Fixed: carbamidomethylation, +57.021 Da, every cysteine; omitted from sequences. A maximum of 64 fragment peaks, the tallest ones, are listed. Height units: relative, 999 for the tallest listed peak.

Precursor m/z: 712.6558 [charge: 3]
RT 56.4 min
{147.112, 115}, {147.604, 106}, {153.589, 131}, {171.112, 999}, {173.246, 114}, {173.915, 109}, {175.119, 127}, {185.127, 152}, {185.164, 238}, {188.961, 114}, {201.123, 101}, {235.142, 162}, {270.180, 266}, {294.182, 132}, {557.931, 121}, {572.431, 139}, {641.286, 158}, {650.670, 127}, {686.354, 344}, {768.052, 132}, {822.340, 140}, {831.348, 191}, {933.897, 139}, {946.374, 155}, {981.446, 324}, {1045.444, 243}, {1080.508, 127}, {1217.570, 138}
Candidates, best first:
1. VAVYDGSYHVVDSSEM[+15.9949]SFK (90%)
Chemical formula: C94H138N22O33S; Calculated mass: 2134.9517 Da; Error: -2.9 ppm; Explained intensity: 54%; Bonds covered: 8 of 18; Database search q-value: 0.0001; Species: Nitrospira moscoviensis; Measured neutral mass: 2134.946 Da
Identified fragments:
- b2, 171.11
- y9-CH4SO, 981.45
- b3, 270.18
- y9, 1045.44
- y7, 831.35
- y11²⁺, 641.29
- y8, 946.37
- y16²⁺, 933.90
- y11-CH4SO, 1217.57
- y2, 294.18
- y1, 147.11

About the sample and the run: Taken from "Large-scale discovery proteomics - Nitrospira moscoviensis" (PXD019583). Organism(s): Nitrospira moscoviensis. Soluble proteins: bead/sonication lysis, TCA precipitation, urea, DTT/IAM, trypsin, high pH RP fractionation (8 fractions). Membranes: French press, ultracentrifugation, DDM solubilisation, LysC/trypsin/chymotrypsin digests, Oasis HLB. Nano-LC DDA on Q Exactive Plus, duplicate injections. Experimental condition: run type: fraction series; strain: M-1; genome: NZ_CP011801.1; material: cells; medium: NOB mineral salts medium with nitrite; setting: membrane bioreactor, steady state; extract: soluble protein fraction, high pH reversed-phase fractionated; fraction: high pH fraction 4. Protein digestion was performed with trypsin.